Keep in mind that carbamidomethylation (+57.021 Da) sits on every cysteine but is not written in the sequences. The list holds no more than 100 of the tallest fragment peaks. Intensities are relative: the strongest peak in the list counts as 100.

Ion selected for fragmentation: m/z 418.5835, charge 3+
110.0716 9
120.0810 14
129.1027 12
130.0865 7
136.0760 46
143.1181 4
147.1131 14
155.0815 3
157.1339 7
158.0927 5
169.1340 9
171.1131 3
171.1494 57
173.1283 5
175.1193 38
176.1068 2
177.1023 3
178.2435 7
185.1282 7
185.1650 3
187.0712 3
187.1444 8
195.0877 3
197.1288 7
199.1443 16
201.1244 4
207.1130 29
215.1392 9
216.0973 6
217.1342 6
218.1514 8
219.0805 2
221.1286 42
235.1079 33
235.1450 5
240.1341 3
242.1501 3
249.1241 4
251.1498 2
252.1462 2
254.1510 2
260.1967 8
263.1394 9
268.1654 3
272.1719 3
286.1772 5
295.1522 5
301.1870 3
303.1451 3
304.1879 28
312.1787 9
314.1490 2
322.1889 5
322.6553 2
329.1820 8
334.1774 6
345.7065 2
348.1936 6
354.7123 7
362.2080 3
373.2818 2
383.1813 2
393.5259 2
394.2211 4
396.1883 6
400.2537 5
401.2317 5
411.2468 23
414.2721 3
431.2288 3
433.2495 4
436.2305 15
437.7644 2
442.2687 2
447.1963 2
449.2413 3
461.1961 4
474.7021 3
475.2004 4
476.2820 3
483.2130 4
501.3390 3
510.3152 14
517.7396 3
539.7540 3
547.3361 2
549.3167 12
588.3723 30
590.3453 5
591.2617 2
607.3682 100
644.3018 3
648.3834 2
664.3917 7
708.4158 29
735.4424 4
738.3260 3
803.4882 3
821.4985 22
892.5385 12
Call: VVYALTPVVHR (99%)
Modified residues: none
Calculated monoisotopic mass: 1252.7292 Da
Precursor mass error: -0.4 ppm
Intensity explained: 64%
Backbone bonds with an ion: 9 of 10
Order not shown by the fragments: none
Identified fragments: imm(H) (110.0716), imm(Y) (136.0760), internal AL-CO (157.1339), y1-NH3 (158.0927), internal PV-CO (169.1340), a2 (171.1494), y1 (175.1193), internal AL (185.1282), internal LT-CO (187.1444), internal PV (197.1288), b2 (199.1443), internal YA-CO (207.1130), internal LT (215.1392), internal YA (235.1079), internal VY-CO (235.1450), internal VY (263.1394), internal ALT-H2O (268.1654), internal ALT (286.1772), y2-NH3 (295.1522), y5++ (304.1879), y2 (312.1787), internal VYA (334.1774), y6-H2O++ (345.7065), internal YAL (348.1936), y6++ (354.7123), b3 (362.2080), y3-NH3 (394.2211), y3 (411.2468), b4 (433.2495), y8-H2O++ (437.7644), internal YALT (449.2413), y4 (510.3152), y5-NH3 (590.3453), y5 (607.3682), y6 (708.4158), y7-H2O (803.4882), y7 (821.4985), y8 (892.5385)
Further peaks fit a co-eluting peptide: TFSGALLK/2 at m/z 418.75, with y1 (147.1131), b2 (249.1241), y2 (260.1967), y3 (373.2818), y5 (501.3390), y6 (588.3723), y7 (735.4424)

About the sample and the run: The specimen is from Moorella thermoacetica ATCC 39073. Recorded for this sample: strain: ATCC 39073. Proteins were subjected to digestion with trypsin. Acquisition: HCD on Orbitrap Fusion Lumos.